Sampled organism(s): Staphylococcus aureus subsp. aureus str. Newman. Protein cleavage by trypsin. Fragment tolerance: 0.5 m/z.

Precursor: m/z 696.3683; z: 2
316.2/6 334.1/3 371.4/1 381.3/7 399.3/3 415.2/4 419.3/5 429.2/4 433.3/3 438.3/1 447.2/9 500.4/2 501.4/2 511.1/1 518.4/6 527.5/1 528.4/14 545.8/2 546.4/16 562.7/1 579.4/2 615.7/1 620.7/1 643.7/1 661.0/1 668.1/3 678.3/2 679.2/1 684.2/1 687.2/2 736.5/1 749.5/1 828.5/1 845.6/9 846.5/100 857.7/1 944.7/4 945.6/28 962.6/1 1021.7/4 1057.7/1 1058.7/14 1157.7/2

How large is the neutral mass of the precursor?
1390.722 Da, the result of (m/z minus 1.00728) times 2.

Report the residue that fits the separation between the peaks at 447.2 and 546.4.
The spacing of 99.2 matches valine (V), whose residue mass is 99.1.

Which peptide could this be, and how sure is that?
FSVIVPTYNSEK(+8) - very high

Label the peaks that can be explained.
846.5 [y7+], 945.6 [y8+], 546.4 [b5+], 528.4 [b5-H2O+], 1058.7 [y9+], 447.2 [b4+], 316.2 [b3-H2O+], 518.4 [a5+], 419.3 [a4+], 1021.7 [b9+], 429.2 [b4-H2O+], 334.1 [b3+], 1157.7 [y10+]

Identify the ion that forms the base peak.
Ion: y7+. m/z: 846.5. Corresponds to the last 7 residues (PTYNSEK), charge 1+.